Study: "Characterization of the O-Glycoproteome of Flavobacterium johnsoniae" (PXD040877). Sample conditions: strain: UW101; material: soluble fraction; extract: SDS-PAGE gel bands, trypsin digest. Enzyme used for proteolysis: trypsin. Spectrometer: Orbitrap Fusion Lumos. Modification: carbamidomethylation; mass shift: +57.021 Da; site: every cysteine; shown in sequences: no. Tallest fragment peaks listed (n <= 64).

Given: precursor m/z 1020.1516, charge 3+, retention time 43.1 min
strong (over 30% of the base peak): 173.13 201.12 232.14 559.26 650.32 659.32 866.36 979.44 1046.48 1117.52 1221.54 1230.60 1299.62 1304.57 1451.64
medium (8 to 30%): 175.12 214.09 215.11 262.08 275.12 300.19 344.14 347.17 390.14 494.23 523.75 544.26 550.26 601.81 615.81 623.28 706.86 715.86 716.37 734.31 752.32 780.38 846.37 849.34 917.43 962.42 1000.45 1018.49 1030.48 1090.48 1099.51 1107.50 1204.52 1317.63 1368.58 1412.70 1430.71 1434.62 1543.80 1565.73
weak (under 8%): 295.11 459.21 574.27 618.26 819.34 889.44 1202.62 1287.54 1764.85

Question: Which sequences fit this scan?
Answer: SIVEDVHHEAISLLFM[Oxidation]NQLNEEFDGR (confident, 99%)

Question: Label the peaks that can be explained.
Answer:
y2: 232.14
b12-H2O++: 650.32
y7: 866.36
y8: 979.44
a2: 173.13
b10++: 559.26
b12++: 659.32
b10: 1117.52
y10: 1221.54
b2: 201.12
y11-CH4SO: 1304.57
y12-CH4SO: 1451.64
b9: 1046.48
b12-H2O: 1299.62
b11: 1230.60
b11++: 615.81
y5: 623.28
y4: 494.23
b10-H2O: 1099.51
b7: 780.38
b13-H2O++: 706.86
y3: 347.17
y9: 1107.50
y6: 752.32
b13-H2O: 1412.70
VED internal: 344.14
b14: 1543.80
y9-NH3: 1090.48
y10-NH3: 1204.52
y7-NH3: 849.34
y6-H2O: 734.31
b10-H2O++: 550.26
b5: 544.26
b12: 1317.63
b9++: 523.75
b3: 300.19
y11: 1368.58
b13++ M+1: 716.37
b13++: 715.86
M[Oxidation]N internal: 262.08
a9: 1018.49
y1: 175.12
M[Oxidation]NQ internal: 390.14
b13: 1430.71
y8-NH3: 962.42
HH internal: 275.12
y2-NH3: 215.11
a11: 1202.62
y15-CH4SO: 1764.85
FM[Oxidation] internal: 295.11

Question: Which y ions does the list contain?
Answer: y1, y2, y3, y4, y5, y6, y7, y8, y9, y10 and y11.

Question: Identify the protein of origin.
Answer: Metal dependent phosphohydrolase (Fjoh_2905, A5FFU3), residues 111 to 136.

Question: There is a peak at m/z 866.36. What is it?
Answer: m/z 866.36 = y7; the last 7 residues (NEEFDGR), charge 1+.